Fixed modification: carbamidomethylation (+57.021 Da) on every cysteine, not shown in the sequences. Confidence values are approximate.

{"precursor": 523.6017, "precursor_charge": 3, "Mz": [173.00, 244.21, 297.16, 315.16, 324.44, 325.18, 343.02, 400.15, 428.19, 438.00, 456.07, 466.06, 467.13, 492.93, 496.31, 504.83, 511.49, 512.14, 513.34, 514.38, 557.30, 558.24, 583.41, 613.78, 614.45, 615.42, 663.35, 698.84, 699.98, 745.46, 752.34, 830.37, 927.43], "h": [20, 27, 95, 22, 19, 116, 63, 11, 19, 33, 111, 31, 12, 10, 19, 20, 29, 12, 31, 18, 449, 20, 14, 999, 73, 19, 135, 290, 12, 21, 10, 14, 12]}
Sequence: GDAVLGEGASESLHVK
Match probability: 99%
Modified residues: none
Error: -0.6 ppm
Explained intensity: 82%
Cleavages seen: 7 of 15
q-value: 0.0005
Order taken from the database: G8-K16
Fragment assignments: 927.43 y9, 557.30 y11 2+, 613.78 y12 2+, 663.35 y13 2+, 698.84 y14 2+, 504.83 y15 3+, 244.21 b3, 343.02 b4, 456.07 b5, 513.34 b6, 325.18 b4-H2O, 315.16 a4

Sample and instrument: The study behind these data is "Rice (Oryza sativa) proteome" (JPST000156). This sample is of Oryza sativa origin. Sample details: material: undifferentiated cultured cells; extract: tryptic digest; fraction: SCX fraction 2. Protein digestion was performed with trypsin. The mass spectrometer used for acquisition was LTQ Orbitrap. Fragment m/z values are accurate only to about 0.5.